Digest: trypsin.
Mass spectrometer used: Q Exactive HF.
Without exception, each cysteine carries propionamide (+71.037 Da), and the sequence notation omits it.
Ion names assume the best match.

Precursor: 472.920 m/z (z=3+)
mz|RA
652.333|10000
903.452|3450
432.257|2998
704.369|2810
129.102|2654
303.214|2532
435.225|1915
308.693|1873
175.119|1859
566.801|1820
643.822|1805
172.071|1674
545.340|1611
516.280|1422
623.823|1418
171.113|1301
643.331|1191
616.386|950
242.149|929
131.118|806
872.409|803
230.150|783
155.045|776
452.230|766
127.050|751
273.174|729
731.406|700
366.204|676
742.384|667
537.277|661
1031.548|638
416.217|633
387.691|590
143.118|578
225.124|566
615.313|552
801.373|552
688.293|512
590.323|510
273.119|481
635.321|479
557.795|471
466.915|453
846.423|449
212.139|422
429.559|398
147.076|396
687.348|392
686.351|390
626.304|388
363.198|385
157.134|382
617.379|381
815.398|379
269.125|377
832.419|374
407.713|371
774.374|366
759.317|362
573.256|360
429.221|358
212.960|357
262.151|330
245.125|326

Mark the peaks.
m/z 143.118: a2
m/z 171.113: b2
m/z 172.071: int(GN)
m/z 175.119: y1
m/z 212.139: int(TK-H2O)
m/z 230.150: int(TK)
m/z 273.119: int(GNT)
m/z 273.174: y4^2
m/z 303.214: y2
m/z 308.693: y5^2
m/z 366.204: y6^2
m/z 416.217: y11^3
m/z 432.257: y3
m/z 435.225: y12^3
m/z 452.230: y8^2
m/z 466.915: precursor-H2O^3
m/z 516.280: y9^2
m/z 545.340: y4
m/z 557.795: y10-H2O^2
m/z 566.801: y10^2
m/z 615.313: y11-NH3^2
m/z 623.823: y11^2
m/z 643.331: y12-H2O^2
m/z 643.822: y12-NH3^2
m/z 652.333: y12^2
m/z 686.351: b7
m/z 731.406: y6
m/z 801.373: b8
m/z 846.423: y7
m/z 872.409: b9
m/z 903.452: y8
m/z 1031.548: y9

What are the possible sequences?
IGNTKGDDALEKR
Confidence: 0.99
Could also be: nothing close